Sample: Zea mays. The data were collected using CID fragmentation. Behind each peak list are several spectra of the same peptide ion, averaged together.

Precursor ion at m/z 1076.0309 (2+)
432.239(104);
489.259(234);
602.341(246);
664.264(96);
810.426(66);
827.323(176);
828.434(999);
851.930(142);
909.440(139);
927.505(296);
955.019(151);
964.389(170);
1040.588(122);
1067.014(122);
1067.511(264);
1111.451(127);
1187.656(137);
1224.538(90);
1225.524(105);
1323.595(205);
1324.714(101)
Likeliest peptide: WFDTNYHFIVPELGPSTK
Posterior probability: 0.99
Chemical formula: C103H143N23O28; Explained intensity: 96%; Cleavages seen: 11 of 17
Labelled peaks: 432.239 y4+; 489.259 y5+; 602.341 y6+; 664.264 b5+; 810.426 y8-H2O+; 827.323 b6+; 828.434 y8+; 851.930 y15++; 909.440 y16++; 927.505 y9+; 964.389 b7+; 1040.588 y10+; 1067.014 precursor-H2O++; 1067.511 precursor-NH3++; 1111.451 b8+; 1187.656 y11+; 1224.538 b9+; 1225.524 b9+ isotope; 1323.595 b10+; 1324.714 y12+